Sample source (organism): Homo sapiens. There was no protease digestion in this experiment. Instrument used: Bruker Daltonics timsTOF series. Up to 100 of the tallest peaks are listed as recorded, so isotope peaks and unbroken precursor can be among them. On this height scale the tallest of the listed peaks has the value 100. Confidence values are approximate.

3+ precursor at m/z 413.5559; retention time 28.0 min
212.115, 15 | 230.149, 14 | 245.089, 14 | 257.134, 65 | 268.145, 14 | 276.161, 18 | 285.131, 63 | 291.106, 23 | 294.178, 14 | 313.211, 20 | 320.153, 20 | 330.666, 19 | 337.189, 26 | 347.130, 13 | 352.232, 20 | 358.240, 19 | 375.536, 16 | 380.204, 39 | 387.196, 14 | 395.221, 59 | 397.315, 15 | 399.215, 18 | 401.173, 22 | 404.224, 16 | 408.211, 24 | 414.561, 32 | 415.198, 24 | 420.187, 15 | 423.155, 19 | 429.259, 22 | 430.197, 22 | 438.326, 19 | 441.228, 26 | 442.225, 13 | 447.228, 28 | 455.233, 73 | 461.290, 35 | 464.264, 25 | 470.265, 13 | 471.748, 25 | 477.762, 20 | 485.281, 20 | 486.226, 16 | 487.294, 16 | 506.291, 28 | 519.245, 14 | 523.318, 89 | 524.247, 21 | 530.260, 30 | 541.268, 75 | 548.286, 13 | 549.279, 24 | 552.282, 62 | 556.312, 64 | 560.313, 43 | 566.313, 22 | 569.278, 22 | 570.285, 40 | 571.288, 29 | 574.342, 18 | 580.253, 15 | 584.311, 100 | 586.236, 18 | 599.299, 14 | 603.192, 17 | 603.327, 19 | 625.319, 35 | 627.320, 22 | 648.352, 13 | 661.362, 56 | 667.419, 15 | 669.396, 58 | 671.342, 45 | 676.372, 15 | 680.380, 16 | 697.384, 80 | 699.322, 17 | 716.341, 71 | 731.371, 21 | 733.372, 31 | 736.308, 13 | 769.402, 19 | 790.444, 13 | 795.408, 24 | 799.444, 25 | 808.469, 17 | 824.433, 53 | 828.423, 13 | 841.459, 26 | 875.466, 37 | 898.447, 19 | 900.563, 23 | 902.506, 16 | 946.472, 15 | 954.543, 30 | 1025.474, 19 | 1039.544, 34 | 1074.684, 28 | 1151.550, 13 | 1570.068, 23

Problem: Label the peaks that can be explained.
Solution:
  294.178 y2 +KF
  395.221 y3 +T
  523.318 y4 +K
  841.459 y7 +GNF
  954.543 y8 +L
  477.762 y8^2
  285.131 b2 +HF
  455.233 b4 +LG
  569.278 b5 +N
  716.341 b6 +F
  506.291 y4-NH3
  824.433 y7-NH3
  380.204 b3-H2O
  699.322 b6-NH3
  257.134 a2
  358.240 internal KTK
  447.228 internal GNFK

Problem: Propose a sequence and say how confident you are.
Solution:
  HFLGNFKTKF, very strong, 99%

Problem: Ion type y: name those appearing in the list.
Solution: y2, y3, y4, y7 and y8.

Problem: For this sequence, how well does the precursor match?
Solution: The theoretical value, m/z 413.5609, yields a relative error of -12.0 ppm.